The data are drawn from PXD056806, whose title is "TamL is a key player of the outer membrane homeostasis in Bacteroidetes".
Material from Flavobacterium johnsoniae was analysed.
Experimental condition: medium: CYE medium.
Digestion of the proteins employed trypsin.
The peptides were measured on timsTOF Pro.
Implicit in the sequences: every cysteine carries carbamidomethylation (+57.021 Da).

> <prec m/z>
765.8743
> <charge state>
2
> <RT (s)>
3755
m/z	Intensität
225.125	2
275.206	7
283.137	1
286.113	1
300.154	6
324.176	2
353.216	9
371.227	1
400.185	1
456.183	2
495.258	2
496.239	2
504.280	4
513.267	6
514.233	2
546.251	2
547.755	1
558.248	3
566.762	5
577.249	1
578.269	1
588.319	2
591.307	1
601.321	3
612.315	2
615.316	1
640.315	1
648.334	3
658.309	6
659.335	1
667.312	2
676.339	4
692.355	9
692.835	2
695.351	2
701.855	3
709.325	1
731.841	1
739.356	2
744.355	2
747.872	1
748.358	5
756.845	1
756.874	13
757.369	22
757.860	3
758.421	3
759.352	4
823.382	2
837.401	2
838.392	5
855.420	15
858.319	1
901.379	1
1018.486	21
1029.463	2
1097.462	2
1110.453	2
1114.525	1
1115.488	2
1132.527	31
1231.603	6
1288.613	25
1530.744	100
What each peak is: 225.125 b2-H2O; 275.206 y2; 300.154 b3; 495.258 b5-H2O; 496.239 b5-NH3; 504.280 y4; 513.267 b5; 558.248 y9-NH3 2+; 566.762 y9 2+; 591.307 y5; 648.334 a6; 658.309 b6-H2O; 676.339 b6; 692.355 y6; 692.835 b12 2+; 756.874 precursor-H2O 2+; 757.369 precursor-NH3 2+; 837.401 y7-H2O; 838.392 y7-NH3; 855.420 y7; 1018.486 y8; 1114.525 y9-H2O; 1115.488 y9-NH3; 1132.527 y9; 1231.603 y10; 1288.613 y11; 1530.744 precursor
Proposed sequence: ELGVNYYTSNDKK
Conf.: firm, 99%
PTMs: none
Molecular formula: C67H103N17O24
Monoisotopic mass: 1529.7362 Da
Precursor error: -1.4 ppm
Backbone bonds with an ion: 10 of 12
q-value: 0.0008
Precursor neutral mass: 1529.734 Da